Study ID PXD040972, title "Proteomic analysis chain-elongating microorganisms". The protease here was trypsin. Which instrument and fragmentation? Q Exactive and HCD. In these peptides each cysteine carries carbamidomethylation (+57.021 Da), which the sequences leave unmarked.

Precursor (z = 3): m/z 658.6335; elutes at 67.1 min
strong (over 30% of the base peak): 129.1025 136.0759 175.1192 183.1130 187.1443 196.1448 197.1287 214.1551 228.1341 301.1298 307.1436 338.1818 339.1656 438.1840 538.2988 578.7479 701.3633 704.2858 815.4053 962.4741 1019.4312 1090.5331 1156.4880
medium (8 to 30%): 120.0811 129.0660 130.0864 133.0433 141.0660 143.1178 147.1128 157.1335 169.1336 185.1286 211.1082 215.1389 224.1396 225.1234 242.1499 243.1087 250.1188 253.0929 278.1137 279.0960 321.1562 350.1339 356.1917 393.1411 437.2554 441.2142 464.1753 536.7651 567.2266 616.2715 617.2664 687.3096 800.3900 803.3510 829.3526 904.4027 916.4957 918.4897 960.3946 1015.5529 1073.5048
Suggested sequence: QLNYDAIHDTVHEMCK (prob. 0.99)
PTMs: only the fixed ones; Molecular formula: C83H128N24O28S2; Matched intensity: 43%; Cleavages seen: 11 of 15; Precursor neutral mass: 1972.879 Da
Peak identities:
129.10	y1-H2O
130.09	y1-NH3
133.04	immonium C(cam)
136.08	immonium Y
147.11	y1
214.16	a2
224.14	b2-H2O
225.12	b2-NH3
242.15	b2
307.14	y2
338.18	b3-H2O
339.17	b3-NH3
350.13	internal YDA
356.19	b3
393.14	internal NYD
438.18	y3
464.18	internal NYDA
567.23	y4
578.75	y9++
616.27	b5-H2O
687.31	b6-H2O
704.29	y5
800.39	b7-H2O
803.35	y6
904.40	y7
1019.43	y8
1156.49	y9